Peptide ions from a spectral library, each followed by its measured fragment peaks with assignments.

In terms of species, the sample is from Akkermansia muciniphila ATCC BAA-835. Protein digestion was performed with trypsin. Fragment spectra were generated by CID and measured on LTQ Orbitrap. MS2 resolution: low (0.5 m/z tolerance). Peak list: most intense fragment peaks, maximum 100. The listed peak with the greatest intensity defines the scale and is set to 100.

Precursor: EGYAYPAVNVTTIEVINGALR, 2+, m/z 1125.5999
(331.9, 3)[b3-H2O] (401.9, 2) (402.9, 8)[b4-H2O] (520.7, 3) (530.3, 4)[y5] (537.7, 4)
(539.2, 5) (556.0, 3)[a5] (565.4, 2) (566.2, 6) (582.5, 3) (584.0, 14)[b5]
(585.1, 3)[b5 M+1] (642.5, 5) (643.3, 9)[y6 or y12 2+] (643.9, 5) (688.2, 4) (735.1, 2)
(742.3, 7)[y7] (752.2, 5)[b7] (778.0, 4) (796.5, 2) (805.0, 2) (823.0, 3)
(824.6, 4) (833.1, 6)[b8-H2O] (834.2, 32)[y16 2+] (850.6, 3) (851.3, 16)[b8] (852.1, 8)[b8 M+1]
(871.5, 28)[y8] (872.4, 5)[y8 M+1] (915.7, 32)[y17 2+] (942.4, 2) (950.7, 3) (951.4, 4)
(965.1, 3)[b9] (975.5, 2) (979.9, 3) (984.0, 4) (984.7, 7) (1011.5, 2)
(1023.9, 3) (1031.7, 4) (1032.7, 6) (1038.2, 4) (1046.4, 6)[b10-H2O] (1047.5, 3)[b10-H2O M+1]
(1058.2, 2) (1064.2, 17)[b10] (1065.3, 4)[b10 M+1] (1076.5, 4) (1085.7, 10)[y10] (1086.5, 4)[y10 M+1]
(1090.2, 2) (1095.5, 2) (1098.8, 5) (1104.1, 4) (1107.7, 5) (1164.9, 2)
(1165.6, 2) (1186.7, 18)[y11] (1187.7, 7)[y11 M+1] (1231.2, 2) (1249.0, 2) (1259.3, 2)
(1266.4, 3)[b12] (1279.4, 2) (1280.3, 3) (1285.5, 8)[y12] (1343.3, 10) (1344.2, 6)
(1361.4, 7)[b13-H2O] (1362.3, 8) (1379.3, 19)[b13] (1380.4, 8)[b13 M+1] (1399.5, 21)[y13] (1400.1, 19)
(1400.8, 13) (1440.8, 2) (1483.2, 2) (1498.6, 4)[y14] (1499.7, 3)[y14 M+1] (1508.1, 4)
(1509.4, 6) (1569.8, 6)[y15] (1606.0, 4) (1607.6, 12)[b15] (1608.4, 9)[b15 M+1] (1609.6, 3)
(1649.5, 6) (1650.1, 2) (1666.7, 100)[y16] (1667.7, 61)[y16 M+1] (1720.7, 10)[b16] (1721.6, 4)[b16 M+1]
(1829.8, 7)[y17] (1830.9, 4)[y17 M+1] (1834.6, 5)[b17] (1840.0, 2)
Estimated confidence: 99%

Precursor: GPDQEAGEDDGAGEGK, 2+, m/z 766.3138
(252.0, 3)[b3-H2O] (270.1, 6)[b3] (311.0, 5) (323.2, 4) (340.9, 4) (369.2, 11)
(380.9, 5) (390.3, 12)[y4] (391.5, 4)[y4 M+1] (429.2, 4) (461.4, 5) (470.5, 4)
(488.6, 6) (491.7, 14) (492.7, 7) (493.6, 3) (509.5, 6) (518.0, 23)
(527.0, 11)[b5] (563.0, 7) (571.6, 5) (581.1, 17)[b6-NH3] (581.8, 4) (597.5, 11)
(598.2, 11)[b6] (616.0, 10) (619.9, 3) (622.7, 6) (633.3, 19)[y7] (634.1, 10)
(638.1, 7)[b7-NH3] (653.3, 5) (655.4, 4)[b7] (658.5, 4) (680.2, 7) (682.4, 9)
(689.0, 6) (697.2, 7) (698.9, 4) (703.2, 5) (704.1, 4) (716.6, 5)
(729.4, 3) (730.5, 4) (737.1, 9) (738.2, 9) (739.9, 9) (744.4, 4)
(745.0, 7) (748.2, 37)[y8] (749.1, 18)[y8 M+1] (750.0, 9) (752.2, 13) (755.1, 21)
(757.4, 34)[precursor-H2O 2+] (758.1, 8)[precursor-NH3 2+] (775.5, 5) (784.5, 9)[b8] (868.8, 5) (877.3, 7)[y9]
(898.8, 6) (899.5, 4)[b9] (900.2, 7) (901.2, 8) (905.0, 6) (909.3, 5)
(916.3, 11)[y10-H2O] (929.4, 8) (934.3, 100)[y10] (935.3, 20)[y10 M+1] (942.9, 5) (978.3, 5)
(983.3, 4) (986.8, 3) (1005.2, 91)[y11] (1006.4, 13)[y11 M+1] (1014.3, 17)[b10] (1035.2, 4)
(1042.3, 8) (1043.5, 5) (1053.4, 6)[b11-H2O] (1054.4, 5) (1077.0, 3) (1081.0, 5)
(1107.8, 6) (1124.5, 20)[b12-H2O] (1134.5, 32)[y12] (1135.5, 10)[y12 M+1] (1142.4, 5)[b12] (1143.2, 8)
(1152.1, 7) (1191.7, 7) (1199.4, 5)[b13] (1245.2, 11) (1311.5, 6)[b14-NH3] (1327.9, 13)
(1374.6, 3) (1377.6, 5)[y14] (1385.5, 5)[b15] (1404.3, 4)
Estimated confidence: 99%

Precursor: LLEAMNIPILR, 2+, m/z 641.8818
(226.6, 14) (272.4, 14) (297.9, 4) (355.8, 4) (374.4, 5) (377.0, 4)
(381.9, 5) (413.1, 9) (416.9, 5) (427.1, 6)[b4] (442.6, 3) (444.5, 3)
(445.8, 3) (456.6, 3) (468.4, 4) (479.0, 5) (480.1, 5) (482.2, 13)
(498.2, 56)[y4] (499.3, 24)[y4 M+1] (513.0, 3) (513.6, 3) (521.1, 7) (525.3, 6)
(526.1, 13) (528.2, 4) (528.9, 5) (529.8, 9) (540.2, 3)[b5-H2O] (541.2, 6)
(545.4, 4) (557.7, 10) (570.3, 5) (571.3, 6) (579.7, 8) (582.6, 6)
(584.9, 3) (585.9, 4) (591.1, 4) (593.9, 4) (596.4, 3) (598.9, 5)
(608.7, 4) (611.4, 11)[y5] (614.6, 4) (617.1, 7) (619.7, 4) (621.0, 10)
(624.4, 10) (625.3, 12) (626.0, 7) (626.7, 3) (628.5, 4) (632.6, 9)[precursor-H2O 2+]
(633.5, 33)[precursor-NH3 2+] (634.4, 7) (655.4, 9) (672.7, 9) (680.0, 3) (683.4, 4)
(699.2, 7) (725.2, 20)[y6] (725.9, 4) (736.2, 4) (753.3, 10) (755.4, 4)
(758.2, 43) (767.5, 10) (768.3, 20)[b7-NH3] (769.3, 19) (770.1, 3) (773.7, 5)
(776.6, 5) (782.8, 5) (785.3, 24)[b7] (786.2, 14)[b7 M+1] (802.0, 11) (827.2, 4)
(838.6, 5) (848.1, 4) (856.4, 11)[y7] (857.2, 4)[y7 M+1] (866.4, 7) (867.4, 5)
(871.4, 5) (909.0, 3) (927.6, 7) (979.7, 7) (986.5, 12) (1033.5, 4)
(1050.2, 7) (1057.2, 100) (1057.9, 20) (1058.6, 6) (1080.6, 5) (1108.2, 30)
(1109.3, 12) (1109.9, 3) (1126.4, 5) (1127.6, 3)
Estimated confidence: 99%

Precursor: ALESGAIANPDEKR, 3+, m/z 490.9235
(147.1, 7) (156.7, 4) (158.1, 12) (174.9, 12)[y1] (184.5, 6) (196.1, 4)
(198.1, 13) (201.1, 6) (203.1, 3) (206.8, 7) (226.3, 3) (232.2, 6)
(245.5, 6) (246.9, 5) (256.3, 12) (262.2, 52) (263.3, 11) (268.1, 4)
(287.4, 4) (289.6, 5) (290.8, 10) (296.7, 3) (298.4, 9) (304.7, 4)
(309.3, 6) (310.4, 6) (318.3, 13) (319.7, 10) (321.9, 7) (343.2, 7)
(363.3, 8) (365.0, 6) (369.6, 7) (372.2, 3) (376.9, 14) (380.2, 4)
(389.3, 7) (390.9, 3) (398.2, 4) (402.4, 4) (415.1, 12) (419.3, 14)
(420.0, 5) (432.8, 15) (438.6, 3) (441.4, 9) (444.7, 5) (446.2, 10)
(447.5, 19) (454.7, 25) (455.5, 3) (458.4, 3) (459.9, 4) (462.4, 33)
(466.8, 11) (467.5, 16)[y13 3+] (468.4, 8) (472.0, 7)[y8 2+] (473.1, 70) (474.4, 8)
(478.5, 9) (481.3, 34) (482.2, 9) (484.2, 9) (504.5, 3) (507.3, 5)[y9 2+]
(513.7, 5) (521.7, 7) (535.4, 9) (536.5, 5) (545.0, 5) (547.8, 6)
(553.4, 11) (564.9, 3) (570.9, 8) (573.9, 10) (579.7, 11)[y11 2+] (584.8, 3)
(599.3, 4) (604.7, 8) (614.9, 5) (616.5, 16) (623.3, 7) (631.6, 19)
(640.7, 4) (642.3, 4)[b7] (643.9, 100)[y12 2+] (644.7, 14) (651.1, 3) (666.1, 6)
(670.7, 9) (698.1, 10) (700.5, 9)[y13 2+] (731.5, 7) (742.7, 4) (776.0, 9)
(788.4, 3) (806.3, 11) (870.4, 6) (1016.8, 7)
Estimated confidence: 99%

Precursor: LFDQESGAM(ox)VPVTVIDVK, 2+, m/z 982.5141
(330.1, 1) (348.0, 2) (374.2, 4) (376.0, 1) (381.1, 1) (392.2, 1)
(423.1, 3) (425.9, 2) (433.2, 2) (442.5, 1) (443.2, 1) (445.1, 3)
(460.8, 2) (461.4, 1) (463.2, 2) (474.3, 1) (502.3, 2) (520.2, 40)
(521.3, 1) (522.6, 1) (523.2, 1) (529.3, 2) (530.6, 1) (546.4, 4)
(556.2, 1) (558.0, 2) (560.5, 1) (572.6, 2) (574.0, 5) (581.2, 1)
(589.2, 2) (590.2, 2) (591.9, 1) (607.2, 16) (608.0, 2) (617.0, 1)
(618.0, 2) (636.1, 6) (660.3, 1) (674.4, 2)[y6] (675.4, 1) (677.2, 1)
(677.9, 2) (687.3, 4) (688.4, 3) (689.2, 1) (694.2, 1) (695.2, 2)
(701.4, 1) (702.3, 6)[b6-H2O] (703.3, 2)[b6-H2O M+1] (705.1, 6) (720.3, 100)[b6] (723.1, 13)
(736.7, 1) (773.0, 1) (790.2, 1) (791.3, 3) (795.0, 2) (808.3, 7)
(818.4, 8) (830.2, 2) (834.2, 2) (835.5, 3) (836.2, 14) (844.2, 2)
(848.3, 2)[b8] (852.3, 1) (854.2, 2) (859.6, 1) (870.4, 18)[y8] (903.5, 2)
(924.6, 2) (934.4, 1) (939.6, 1) (946.5, 3) (950.5, 7) (952.5, 2)[y9-NH3]
(954.5, 1) (960.4, 1) (963.4, 2) (964.4, 21) (969.6, 4) (971.2, 1)
(1030.1, 1) (1076.2, 3)[b10-H2O] (1077.2, 2) (1093.7, 2) (1094.4, 12)[b10] (1116.2, 8)[y10]
(1187.4, 3)[y11] (1244.4, 7)[y12] (1290.2, 5)[b12] (1331.5, 10)[y13] (1391.3, 1) (1460.4, 3)[y14]
(1490.3, 6)[b14] (1603.6, 3)[b15] (1718.4, 5) (1817.2, 2)
Estimated confidence: 90%